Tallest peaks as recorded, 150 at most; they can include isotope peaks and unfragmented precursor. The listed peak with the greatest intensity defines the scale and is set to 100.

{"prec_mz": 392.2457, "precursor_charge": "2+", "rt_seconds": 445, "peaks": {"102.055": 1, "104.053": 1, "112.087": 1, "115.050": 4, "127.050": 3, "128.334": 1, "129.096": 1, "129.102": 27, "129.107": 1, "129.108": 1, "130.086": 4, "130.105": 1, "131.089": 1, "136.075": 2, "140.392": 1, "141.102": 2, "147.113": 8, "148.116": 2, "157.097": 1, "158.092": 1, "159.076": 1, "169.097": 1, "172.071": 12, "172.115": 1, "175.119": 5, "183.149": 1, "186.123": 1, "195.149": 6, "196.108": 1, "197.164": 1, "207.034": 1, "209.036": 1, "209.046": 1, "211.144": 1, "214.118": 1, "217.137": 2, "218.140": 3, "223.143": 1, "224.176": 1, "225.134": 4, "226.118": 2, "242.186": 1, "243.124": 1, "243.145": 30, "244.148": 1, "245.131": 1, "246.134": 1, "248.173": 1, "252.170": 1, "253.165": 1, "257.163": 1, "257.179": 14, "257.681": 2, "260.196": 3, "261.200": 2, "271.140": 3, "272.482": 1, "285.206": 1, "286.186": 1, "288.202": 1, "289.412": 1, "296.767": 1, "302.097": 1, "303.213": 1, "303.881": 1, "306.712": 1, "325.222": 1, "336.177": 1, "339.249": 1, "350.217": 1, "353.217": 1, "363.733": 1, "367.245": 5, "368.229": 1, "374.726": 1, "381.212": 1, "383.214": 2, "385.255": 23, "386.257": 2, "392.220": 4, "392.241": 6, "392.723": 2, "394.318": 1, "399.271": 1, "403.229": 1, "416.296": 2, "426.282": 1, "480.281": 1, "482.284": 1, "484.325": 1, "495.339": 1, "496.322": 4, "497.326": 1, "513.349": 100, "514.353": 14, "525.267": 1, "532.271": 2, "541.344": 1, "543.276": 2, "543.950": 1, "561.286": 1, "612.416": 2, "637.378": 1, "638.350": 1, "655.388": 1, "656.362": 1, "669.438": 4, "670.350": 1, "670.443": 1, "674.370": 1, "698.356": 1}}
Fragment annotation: 147.113 y(1) +K; 303.213 y(2) +R; 416.296 y(3) +L; 513.349 y(4) +P; 257.179 y(4)^2; 612.416 y(5) +V; 306.712 y(5)^2; 669.438 y(6) +G; 363.733 y(7)^2 +G; 115.050 b(2) +GG; 172.071 b(3) +G; 271.140 b(4) +V; 637.378 b(7) +PLR; 129.102 y(1)-18; 130.086 y(1)-17; 286.186 y(2)-17; 399.271 y(3)-17; 495.339 y(4)-18; 496.322 y(4)-17; 243.145 a(4); 392.241 parent^2; 157.097 int. GV; 183.149 int. PL-28; 211.144 int. PL; 214.118 int. GGV; 367.245 int. PLR; 112.087 imm R-17; 131.089 y(1)-17 13C; 148.116 y(1) 13C; 244.148 a(4) 13C; 257.681 y(4)^2 13C; 497.326 y(4)-17 13C; 514.353 y(4) 13C; 670.443 y(6) 13C
Best candidate: GGGVPLRK
Estimated confidence: 99%
Also possible: none close
Modifications: none
Elemental formula: C34H62N12O9
Theoretical neutral mass: 782.4763 Da
Matched intensity: 71%
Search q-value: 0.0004
Order not fixed by the main ion series: none

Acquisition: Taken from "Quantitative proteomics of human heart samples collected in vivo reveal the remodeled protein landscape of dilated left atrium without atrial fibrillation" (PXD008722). This sample is of Homo sapiens origin. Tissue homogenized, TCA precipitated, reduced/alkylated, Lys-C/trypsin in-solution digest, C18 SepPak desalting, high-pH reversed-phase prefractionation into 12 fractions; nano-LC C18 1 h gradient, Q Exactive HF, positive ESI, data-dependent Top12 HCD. Digestion enzyme: trypsin. Precursors were fragmented using HCD.